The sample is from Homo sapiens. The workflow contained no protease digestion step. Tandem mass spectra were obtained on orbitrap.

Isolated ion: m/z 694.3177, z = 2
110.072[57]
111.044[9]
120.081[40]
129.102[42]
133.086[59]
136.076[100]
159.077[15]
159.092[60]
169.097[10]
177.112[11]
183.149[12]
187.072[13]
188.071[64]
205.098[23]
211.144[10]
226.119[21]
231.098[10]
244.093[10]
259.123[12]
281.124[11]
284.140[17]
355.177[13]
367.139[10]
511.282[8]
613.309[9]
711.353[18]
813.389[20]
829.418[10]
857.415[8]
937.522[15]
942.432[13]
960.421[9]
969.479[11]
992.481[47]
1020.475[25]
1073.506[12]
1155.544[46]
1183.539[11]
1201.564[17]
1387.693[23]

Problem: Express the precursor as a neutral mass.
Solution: 1386.621 Da; that is (m/z − 1.00728) times 2.

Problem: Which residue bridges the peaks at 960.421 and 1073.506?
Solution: It works out to 113.085, which fits leucine or isoleucine (L/I) (residue mass 113.084).

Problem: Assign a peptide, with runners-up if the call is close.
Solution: GEGALDRGTYYW (firm, 99%)

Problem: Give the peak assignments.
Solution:
imm(Y)	136.076
a2	159.077
imm(W)	159.092
b2	187.072
y1	205.098
b3	244.093
a9	829.418
b9	857.415
y7	960.421
a10	992.481
b10	1020.475
y8	1073.506
a11	1155.544
b11	1183.539
y10	1201.564

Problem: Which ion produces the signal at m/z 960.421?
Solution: The signal at m/z 960.421 is annotated y7: the last 7 residues (DRGTYYW), charge 1+.

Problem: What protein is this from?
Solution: E3 ubiquitin-protein ligase TRIM47 (TRIM47, Q96LD4), residues 473 to 484.